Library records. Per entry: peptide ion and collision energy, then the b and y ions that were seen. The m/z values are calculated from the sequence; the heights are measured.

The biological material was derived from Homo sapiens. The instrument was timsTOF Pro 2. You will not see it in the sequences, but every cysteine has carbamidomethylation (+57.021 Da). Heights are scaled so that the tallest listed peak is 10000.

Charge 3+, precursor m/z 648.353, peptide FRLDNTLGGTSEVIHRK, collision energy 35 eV
1) (303.214 3477) "y2"
2) (304.177 4143) "b2"
3) (323.669 5381) "b5(2+)"
4) (374.193 5713) "b6(2+)"
5) (434.754 6763) "y7(2+)"
6) (440.273 5098) "y3"
7) (485.277 5381) "y8(2+)"
8) (513.788 7285) "y9(2+)"
9) (532.288 2476) "b4"
10) (538.280 5669) "b10(2+)"
11) (542.299 3428) "y10(2+)"
12) (553.357 5430) "y4"
13) (581.796 6475) "b11(2+)"
14) (598.841 4189) "y11(2+)"
15) (646.318 2095) "b12(2+)"
16) (646.331 3809) "b5"
17) (649.365 6523) "y12(2+)"
18) (652.425 8569) "y5"
19) (695.852 2524) "b13(2+)"
20) (706.386 4619) "y13(2+)"
21) (747.378 7046) "b6"
22) (763.900 5430) "y14(2+)"
23) (781.468 10000) "y6"
24) (820.442 5669) "y15(2+)"
25) (860.462 4666) "b7"
26) (868.500 7764) "y7"
27) (898.492 2810) "y16(2+)"
28) (917.484 3142) "b8"
29) (969.548 4810) "y8"
30) (974.505 3047) "b9"
31) (1026.569 2428) "y9"
32) (1075.553 3857) "b10"
33) (1083.591 9810) "y10"
34) (1162.585 1666) "b11"
35) (1196.675 4285) "y11"
36) (1291.628 3333) "b12"

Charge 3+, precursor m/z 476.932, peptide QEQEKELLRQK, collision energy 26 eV
1) (329.224 9062) "y5(2+)"
2) (431.272 7251) "y3"
3) (522.314 5615) "y8(2+)"
4) (544.357 7954) "y4"
5) (577.812 10000) "b9(2+)"
6) (586.343 7485) "y9(2+)"
7) (641.841 5908) "b10(2+)"
8) (650.865 7134) "y10(2+)"
9) (657.441 8247) "y5"
10) (772.347 2983) "b6"
11) (786.483 4795) "y6"
12) (914.578 5264) "y7"
13) (998.515 4912) "b8"
14) (1043.621 3157) "y8"

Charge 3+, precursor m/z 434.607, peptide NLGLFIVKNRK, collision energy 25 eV
1) (303.214 8716) "y2"
2) (417.257 6787) "y3"
3) (452.790 9712) "y7(2+)"
4) (509.332 3928) "y8(2+)"
5) (537.843 10000) "y9(2+)"
6) (545.352 7715) "y4"
7) (594.385 3643) "y10(2+)"
8) (644.420 6001) "y5"
9) (757.504 4500) "y6"
10) (904.573 4856) "y7"

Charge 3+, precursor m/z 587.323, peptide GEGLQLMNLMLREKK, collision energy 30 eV
1) (244.093 3604) "b3"
2) (275.208 3523) "y2"
3) (357.177 2227) "b4"
4) (404.250 6558) "y3"
5) (459.284 2754) "y7(2+)"
6) (485.235 2632) "b5"
7) (516.305 10000) "y8(2+)"
8) (560.352 5225) "y4"
9) (581.825 4817) "y9(2+)"
10) (598.320 3279) "b6"
11) (638.367 8340) "y10(2+)"
12) (673.436 2469) "y5"
13) (702.397 3928) "y11(2+)"
14) (758.939 5708) "y12(2+)"
15) (787.449 5708) "y13(2+)"
16) (804.476 3562) "y6"
17) (807.429 4858) "b14(2+)"
18) (917.560 4292) "y7"
19) (1031.603 1821) "y8"
20) (1162.644 4331) "y9"
21) (1200.612 3279) "b11"
22) (1275.728 3806) "y10"

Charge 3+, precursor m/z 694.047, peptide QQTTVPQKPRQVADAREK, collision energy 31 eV
1) (358.172 5596) "b3"
2) (503.294 10000) "y4"
3) (585.323 5762) "y10(2+)"
4) (689.358 3750) "y6"
5) (761.926 5654) "y13(2+)"
6) (789.423 8315) "b14(2+)"
7) (811.460 6904) "y14(2+)"
8) (861.984 4783) "y15(2+)"
9) (912.508 8970) "y16(2+)"
10) (976.537 6357) "y17(2+)"

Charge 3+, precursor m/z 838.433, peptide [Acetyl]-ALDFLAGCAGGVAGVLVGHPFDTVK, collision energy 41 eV
1) (246.181 2065) "y2"
2) (342.166 10000) "b3"
3) (489.234 4077) "b4"
4) (500.267 2581) "y9(2+)"
5) (602.318 2527) "b5"
6) (634.854 2637) "y12(2+)"
7) (670.372 1740) "y13(2+)"
8) (673.356 2744) "b6"
9) (706.377 2881) "y6"
10) (730.377 1957) "b7"
11) (748.417 2908) "y15(2+)"
12) (776.928 2610) "y16(2+)"
13) (812.446 4158) "y17(2+)"
14) (843.436 3423) "y7"
15) (892.462 2065) "y18(2+)"
16) (900.457 6250) "y8"
17) (904.462 1359) "b19(2+)"
18) (920.972 3479) "y19(2+)"
19) (956.491 3206) "y20(2+)"
20) (961.445 326) "b9"
21) (999.526 1957) "y9"
22) (1013.033 3423) "y21(2+)"
23) (1026.522 598) "b21(2+)"
24) (1086.567 1793) "y22(2+)"
25) (1112.610 326) "y10"
26) (1144.081 2283) "y23(2+)"
27) (1268.700 1820) "y12"
28) (1339.737 3152) "y13"
29) (1495.827 2065) "y15"
30) (1552.848 1114) "y16"

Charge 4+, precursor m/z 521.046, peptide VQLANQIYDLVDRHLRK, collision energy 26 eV
1) (228.134 2766) "b2"
2) (341.218 3660) "b3"
3) (355.233 4468) "y5(2+)"
4) (412.255 5659) "b4"
5) (518.822 6597) "y8(2+)"
6) (526.298 4553) "b5"
7) (576.336 4595) "y9(2+)"
8) (654.357 3235) "b6"
9) (657.867 10000) "y10(2+)"
10) (714.410 4512) "y11(2+)"
11) (767.441 2766) "b7"
12) (778.439 4043) "y12(2+)"
13) (870.979 2128) "y14(2+)"

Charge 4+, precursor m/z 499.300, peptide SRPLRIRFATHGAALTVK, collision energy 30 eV
1) (246.181 6992) "y2"
2) (440.285 6938) "b7(2+)"
3) (484.780 8960) "y10(2+)"
4) (549.338 7803) "b9(2+)"
5) (602.387 3872) "y6"
6) (659.409 5894) "y7"
7) (668.391 10000) "b11(2+)"
8) (696.902 4624) "b12(2+)"
9) (732.421 6992) "b13(2+)"
10) (767.939 7339) "b14(2+)"
11) (796.468 3872) "y8"
12) (824.481 3352) "b15(2+)"
13) (827.499 5200) "y15(2+)"
14) (875.005 5088) "b16(2+)"
15) (897.515 5317) "y9"
16) (1540.907 578) "y14"

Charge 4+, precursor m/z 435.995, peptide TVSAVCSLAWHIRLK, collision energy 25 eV
1) (518.824 4397) "y8(2+)"
2) (562.340 9137) "y9(2+)"
3) (666.441 10000) "y5"
4) (852.520 7501) "y6"
5) (923.557 4309) "y7"
6) (1283.704 5688) "y10"

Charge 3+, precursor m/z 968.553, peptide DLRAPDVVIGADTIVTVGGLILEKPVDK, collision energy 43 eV
1) (458.261 2048) "y4"
2) (527.829 10000) "y9(2+)"
3) (584.850 7222) "y11(2+)"
4) (586.356 3999) "y5"
5) (662.349 8145) "b13(2+)"
6) (684.909 4731) "y13(2+)"
7) (715.398 3611) "y6"
8) (718.891 3513) "b14(2+)"
9) (734.443 5269) "y14(2+)"
10) (828.483 2732) "y7"
11) (841.509 4927) "y16(2+)"
12) (866.473 3804) "b8"
13) (925.505 634) "b19(2+)"
14) (979.557 3513) "b9"
15) (1019.593 5757) "y20(2+)"
16) (1038.589 3950) "b21(2+)"
17) (1054.651 3318) "y9"
18) (1069.128 4976) "y21(2+)"
19) (1095.131 2292) "b22(2+)"
20) (1111.672 1317) "y10"
21) (1168.694 1805) "y11"
22) (1267.762 3416) "y12"
23) (1368.810 3999) "y13"
24) (1379.273 3367) "b27(2+)"
25) (1467.878 2927) "y14"

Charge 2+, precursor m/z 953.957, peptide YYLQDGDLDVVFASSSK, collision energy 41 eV
1) (327.134 7236) "b2"
2) (408.209 3120) "y4"
3) (440.218 6240) "b3"
4) (479.246 3760) "y5"
5) (568.277 4043) "b4"
6) (626.314 4963) "y6"
7) (683.304 4326) "b5"
8) (725.383 6099) "y7"
9) (740.325 7520) "b6"
10) (824.451 4893) "y8"
11) (855.352 4893) "b7"
12) (939.478 5176) "y9"
13) (968.436 6948) "b8"
14) (1052.562 7378) "y10"
15) (1083.463 5674) "b9"
16) (1167.589 2198) "y11"
17) (1182.531 709) "b10"
18) (1224.611 10000) "y12"
19) (1281.600 2482) "b11"
20) (1339.638 5601) "y13"
21) (1428.668 780) "b12"
22) (1467.696 3831) "y14"
23) (1499.705 1418) "b13"
24) (1580.780 7520) "y15"

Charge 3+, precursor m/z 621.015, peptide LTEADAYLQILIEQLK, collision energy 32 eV
1) (388.255 3936) "y3"
2) (492.808 7705) "y8(2+)"
3) (517.298 5410) "y4"
4) (601.283 3879) "b6"
5) (630.382 8198) "y5"
6) (743.466 10000) "y6"
7) (764.346 8306) "b7"
8) (823.954 4043) "y14(2+)"
9) (856.550 4917) "y7"
10) (877.430 4973) "b8"
11) (984.609 4263) "y8"
12) (1005.489 4263) "b9"
13) (1118.573 1202) "b10"

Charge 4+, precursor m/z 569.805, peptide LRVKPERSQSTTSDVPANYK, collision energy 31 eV
1) (270.192 5186) "b2"
2) (296.658 2222) "y5(2+)"
3) (310.176 4629) "y2"
4) (440.280 6250) "b7(2+)"
5) (447.222 4397) "y8(2+)"
6) (495.256 6387) "y4"
7) (497.356 4583) "b4"
8) (591.341 6714) "b10(2+)"
9) (592.309 8379) "y5"
10) (641.865 4028) "b11(2+)"
11) (691.377 2314) "y6"
12) (692.389 6807) "b12(2+)"
13) (735.905 2639) "b13(2+)"
14) (793.418 10000) "b14(2+)"
15) (806.404 4861) "y7"
16) (842.952 4307) "b15(2+)"
17) (891.479 2593) "b16(2+)"
18) (893.436 5835) "y8"
19) (954.477 3982) "y17(2+)"